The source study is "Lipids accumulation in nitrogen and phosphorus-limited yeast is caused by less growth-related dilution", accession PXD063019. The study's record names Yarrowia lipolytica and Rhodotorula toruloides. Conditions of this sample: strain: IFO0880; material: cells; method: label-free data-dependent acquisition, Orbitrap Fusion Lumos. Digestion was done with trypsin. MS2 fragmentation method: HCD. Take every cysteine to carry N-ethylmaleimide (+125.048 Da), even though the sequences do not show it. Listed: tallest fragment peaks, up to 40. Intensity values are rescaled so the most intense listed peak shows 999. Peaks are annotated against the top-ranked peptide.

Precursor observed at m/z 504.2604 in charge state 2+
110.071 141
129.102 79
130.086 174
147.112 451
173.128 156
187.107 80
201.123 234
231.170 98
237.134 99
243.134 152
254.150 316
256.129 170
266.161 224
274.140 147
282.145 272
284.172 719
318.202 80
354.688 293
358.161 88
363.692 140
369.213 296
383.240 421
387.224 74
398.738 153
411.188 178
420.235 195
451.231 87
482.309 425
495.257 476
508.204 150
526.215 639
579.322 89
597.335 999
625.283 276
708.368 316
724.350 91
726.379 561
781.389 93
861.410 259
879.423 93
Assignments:
110.071,imm H
129.102,y1-H2O
130.086,y1-NH3
147.112,y1
237.134,internal-VH
243.134,internal-LE
254.150,a3
266.161,y2-H2O
282.145,b3
284.172,y2
354.688,y6-H2O^2
358.161,internal-LED
363.692,y6^2
383.240,y3
411.188,b4
420.235,y7^2
451.231,internal-DVVH
482.309,y4
495.257,precursor-H2O^2
508.204,b5-H2O
526.215,b5
579.322,y5-H2O
597.335,y5
625.283,b6
708.368,y6-H2O
724.350,b7
726.379,y6
861.410,b8
Best candidate: [Gln->pyro-Glu]-QGLEDVVHK
Estimated probability: 0.99
Competing matches: none found
PTMs: cyclisation to pyroglutamate on the N-terminus | Formula: C44H70N12O15 | Mass error: -2.1 ppm | Intensity explained: 83% | Cleavages seen: 7 of 8 | From protein: Phospho-2-dehydro-3-deoxyheptonate aldolase (FGENESH: predicted gene_7.397, A0A0K3CLR7) | Order not fixed by the main ion series: Q1-G2